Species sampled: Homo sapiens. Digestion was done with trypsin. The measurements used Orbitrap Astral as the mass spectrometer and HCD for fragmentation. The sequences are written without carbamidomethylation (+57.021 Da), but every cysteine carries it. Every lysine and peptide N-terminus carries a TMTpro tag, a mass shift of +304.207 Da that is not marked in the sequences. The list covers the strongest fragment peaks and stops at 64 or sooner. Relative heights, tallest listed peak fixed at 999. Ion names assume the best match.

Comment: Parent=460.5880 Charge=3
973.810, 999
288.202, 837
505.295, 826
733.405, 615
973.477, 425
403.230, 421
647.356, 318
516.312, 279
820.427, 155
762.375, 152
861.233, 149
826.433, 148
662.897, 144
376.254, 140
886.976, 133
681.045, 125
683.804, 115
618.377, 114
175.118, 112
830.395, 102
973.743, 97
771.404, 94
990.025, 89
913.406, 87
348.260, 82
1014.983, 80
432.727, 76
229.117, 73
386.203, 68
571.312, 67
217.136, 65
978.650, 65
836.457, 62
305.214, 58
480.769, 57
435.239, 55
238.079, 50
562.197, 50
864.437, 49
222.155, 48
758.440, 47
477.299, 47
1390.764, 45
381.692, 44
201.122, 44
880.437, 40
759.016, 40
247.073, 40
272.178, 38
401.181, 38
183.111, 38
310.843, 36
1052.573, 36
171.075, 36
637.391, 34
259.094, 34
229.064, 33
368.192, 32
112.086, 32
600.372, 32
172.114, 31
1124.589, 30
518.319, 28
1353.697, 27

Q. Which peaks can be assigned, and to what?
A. 175.118 y1, 288.202 y2, 403.230 y3, 516.312 y4, 647.356 y5, 762.375 y6, 381.692 y6^2, 376.254 b1, 505.295 b2, 618.377 b3, 733.405 b4, 864.437 b5, 386.203 y3-NH3, 600.372 b3-H2O, 348.260 a1, 477.299 a2, 201.122 int(ID-CO), 229.117 int(ID), 247.073 int(DM), 112.086 immonium R-NH3, 305.214 cleaved tag

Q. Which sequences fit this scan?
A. AEIDMLDIR, probability 99%

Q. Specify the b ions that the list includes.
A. b1, b2, b3, b4 and b5.

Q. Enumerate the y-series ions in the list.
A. y1, y2, y3, y4, y5 and y6.